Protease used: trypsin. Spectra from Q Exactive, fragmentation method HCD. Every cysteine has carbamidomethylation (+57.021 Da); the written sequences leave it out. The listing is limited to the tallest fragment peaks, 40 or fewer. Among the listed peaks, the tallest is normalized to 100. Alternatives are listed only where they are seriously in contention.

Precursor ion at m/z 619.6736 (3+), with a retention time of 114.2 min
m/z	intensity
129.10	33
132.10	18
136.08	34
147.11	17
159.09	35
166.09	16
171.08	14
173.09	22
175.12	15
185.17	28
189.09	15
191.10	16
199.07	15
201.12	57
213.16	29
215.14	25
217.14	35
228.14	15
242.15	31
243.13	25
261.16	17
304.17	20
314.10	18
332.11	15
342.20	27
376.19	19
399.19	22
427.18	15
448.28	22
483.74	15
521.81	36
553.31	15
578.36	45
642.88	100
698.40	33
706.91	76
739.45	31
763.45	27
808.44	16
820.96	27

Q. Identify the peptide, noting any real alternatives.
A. {"ESDLQELFRPLGPISR": "99%"}

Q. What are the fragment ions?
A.
y1	175.12
a2	189.09
b2-H2O	199.07
int(IS)	201.12
int(EL-CO)	215.14
y4-NH3++	228.14
int(LQ)	242.15
int(EL)	243.13
int(LF)	261.16
b3-H2O	314.10
b3	332.11
b4-H2O	427.18
y8++	448.28
y9++	521.81
y10++	578.36
y11++	642.88
y12-NH3++	698.40
y12++	706.91
y7	739.45
y13++	763.45
y14++	820.96

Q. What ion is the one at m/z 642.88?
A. mz=642.88; ion=y11++; description=the last 11 residues (ELFRPLGPISR), charge 2+